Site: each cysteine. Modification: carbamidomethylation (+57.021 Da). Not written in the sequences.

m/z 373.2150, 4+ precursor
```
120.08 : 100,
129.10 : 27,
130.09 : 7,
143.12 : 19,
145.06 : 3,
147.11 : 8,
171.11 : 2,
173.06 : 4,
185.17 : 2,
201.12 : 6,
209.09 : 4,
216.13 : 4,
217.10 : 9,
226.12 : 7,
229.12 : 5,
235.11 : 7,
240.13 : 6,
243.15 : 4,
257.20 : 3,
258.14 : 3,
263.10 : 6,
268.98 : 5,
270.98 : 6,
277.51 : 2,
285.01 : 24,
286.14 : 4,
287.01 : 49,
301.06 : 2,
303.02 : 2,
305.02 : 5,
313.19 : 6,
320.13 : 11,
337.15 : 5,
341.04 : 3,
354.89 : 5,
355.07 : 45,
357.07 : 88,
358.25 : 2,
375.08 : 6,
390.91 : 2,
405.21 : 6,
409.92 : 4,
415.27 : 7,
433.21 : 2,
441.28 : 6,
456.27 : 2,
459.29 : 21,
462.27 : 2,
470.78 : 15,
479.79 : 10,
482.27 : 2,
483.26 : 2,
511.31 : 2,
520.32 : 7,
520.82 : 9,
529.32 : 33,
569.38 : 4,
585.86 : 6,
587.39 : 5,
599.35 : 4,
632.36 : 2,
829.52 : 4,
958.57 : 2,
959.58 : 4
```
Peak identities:
immonium F: 120.08
y1-H2O: 129.10
y1-NH3: 130.09
internal GL-CO: 143.12
internal DG-CO: 145.06
y1: 147.11
internal GL: 171.11
internal DG: 173.06
internal VE-CO: 201.12
internal SK: 216.13
internal VE: 229.12
a2: 235.11
internal NK: 243.15
y2-H2O: 257.20
b2: 263.10
internal DGL: 286.14
internal KPS: 313.19
b3: 320.13
y6(2+): 358.25
y10(3+): 390.91
a4: 405.21
y11(3+): 409.92
y7(2+): 415.27
b4: 433.21
y4-H2O: 441.28
y4: 459.29
y8-H2O(2+): 470.78
y8(2+): 479.79
y9-H2O(2+): 520.32
y9(2+): 529.32
y5-H2O: 569.38
y10(2+): 585.86
y5: 587.39
y7: 829.52
y8: 958.57
Top candidate: FDGLVENKKPSKK
Confidence in the match: 0.99
Other contenders: nothing close
Modified residues: none | Formula: C67H112N18O20 | Precursor error: +0.6 ppm | Matched intensity: 54% | Source protein: Translin-associated factor X-interacting protein 1 (TSNAXIP1, Q2TAA8) | Measured neutral mass: 1488.831 Da

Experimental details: The sample was sourced from Homo sapiens. Proteolysis was carried out with trypsin. Fragmentation method: HCD.